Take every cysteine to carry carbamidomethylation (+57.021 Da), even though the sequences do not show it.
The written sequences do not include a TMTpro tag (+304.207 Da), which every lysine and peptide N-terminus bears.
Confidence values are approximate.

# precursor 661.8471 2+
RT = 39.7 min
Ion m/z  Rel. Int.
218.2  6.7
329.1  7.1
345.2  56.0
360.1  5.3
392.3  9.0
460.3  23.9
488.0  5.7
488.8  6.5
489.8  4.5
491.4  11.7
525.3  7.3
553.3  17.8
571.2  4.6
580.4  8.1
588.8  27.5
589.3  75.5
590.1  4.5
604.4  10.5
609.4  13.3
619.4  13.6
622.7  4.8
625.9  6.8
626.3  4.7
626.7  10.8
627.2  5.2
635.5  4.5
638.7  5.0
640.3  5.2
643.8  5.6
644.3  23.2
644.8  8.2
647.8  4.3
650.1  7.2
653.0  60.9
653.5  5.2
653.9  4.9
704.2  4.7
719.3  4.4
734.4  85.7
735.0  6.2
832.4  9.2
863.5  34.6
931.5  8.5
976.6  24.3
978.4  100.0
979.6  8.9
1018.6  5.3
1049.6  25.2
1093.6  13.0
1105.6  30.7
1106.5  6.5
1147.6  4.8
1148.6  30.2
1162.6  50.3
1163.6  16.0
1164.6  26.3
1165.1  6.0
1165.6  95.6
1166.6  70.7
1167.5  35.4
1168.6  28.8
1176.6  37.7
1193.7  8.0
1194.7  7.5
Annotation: 345.2 y3; 460.3 y4; 589.3 y5; 704.2 y6; 832.4 y7; 931.5 y8; 392.3 b1; 491.4 b2; 619.4 b3; 734.4 b4; 863.5 b5; 978.4 b6; 1049.6 b7; 1148.6 b8; 571.2 y5-H2O; 653.0 parent-H2O++; 590.1 y5 iso1; 979.6 b6 iso1
What it could be:
  SVQDEDAVR (confident, 99%)
Mods: only the fixed ones | Elemental formula: C48[13C]7H92N14[15N]2O21 | Precursor mass error: -0.2 ppm | Backbone bonds with an ion: 8 of 8 | Residues whose order the peaks leave open: none

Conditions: The sample comes from Streptomyces formicae. Sample details: material: whole-cell biomass; medium: SFM agar; time: 5 days growth. The peptides come from proteins digested with trypsin. Acquired on Orbitrap Eclipse with CID. Fragment tolerance: 0.5 m/z.